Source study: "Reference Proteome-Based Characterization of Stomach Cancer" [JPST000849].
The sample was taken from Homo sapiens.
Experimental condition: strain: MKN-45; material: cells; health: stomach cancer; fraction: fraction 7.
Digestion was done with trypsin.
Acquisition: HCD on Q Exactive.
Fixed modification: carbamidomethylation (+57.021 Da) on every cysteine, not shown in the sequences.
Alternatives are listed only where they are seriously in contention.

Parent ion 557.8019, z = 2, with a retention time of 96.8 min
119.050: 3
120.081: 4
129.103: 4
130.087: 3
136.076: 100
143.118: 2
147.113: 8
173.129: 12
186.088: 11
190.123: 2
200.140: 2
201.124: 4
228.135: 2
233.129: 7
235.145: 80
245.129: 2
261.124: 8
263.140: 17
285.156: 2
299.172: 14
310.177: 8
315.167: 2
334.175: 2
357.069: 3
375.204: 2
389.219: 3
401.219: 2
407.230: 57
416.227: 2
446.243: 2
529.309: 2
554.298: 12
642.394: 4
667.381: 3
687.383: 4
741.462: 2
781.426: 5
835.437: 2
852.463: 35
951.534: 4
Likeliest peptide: YVANLFPYK, probability 0.65; else YVANIFPYK, probability 0.30
Precursor neutral mass: 1113.589 Da
What each peak is (best match):
119.050: 3 "?"
120.081: 4 "imm F"
129.103: 4 "y1-H2O+"
130.087: 3 "y1-NH3+"
136.076: 100 "imm Y"
143.118: 2 "?"
147.113: 8 "y1+"
173.129: 12 "?"
186.088: 11 "int. AN"
190.123: 2 "?"
200.140: 2 "int. NL-CO"
201.124: 4 "?"
228.135: 2 "int. NL"
233.129: 7 "int. PY-CO"
235.145: 80 "a2+"
245.129: 2 "b2-H2O+"
261.124: 8 "int. PY"
263.140: 17 "b2+"
285.156: 2 "int. VAN"
299.172: 14 "int. ANL"
310.177: 8 "y2+"
315.167: 2 "?"
334.175: 2 "b3+"
357.069: 3 "?"
375.204: 2 "int. NLF"
389.219: 3 "y3-H2O+"
401.219: 2 "?"
407.230: 57 "y3+"
416.227: 2 "?"
446.243: 2 "int. ANLF"
529.309: 2 "?"
554.298: 12 "y4+"
642.394: 4 "?"
667.381: 3 "y5+"
687.383: 4 "?"
741.462: 2 "?"
781.426: 5 "y6+"
835.437: 2 "y7-NH3+"
852.463: 35 "y7+"
951.534: 4 "y8+"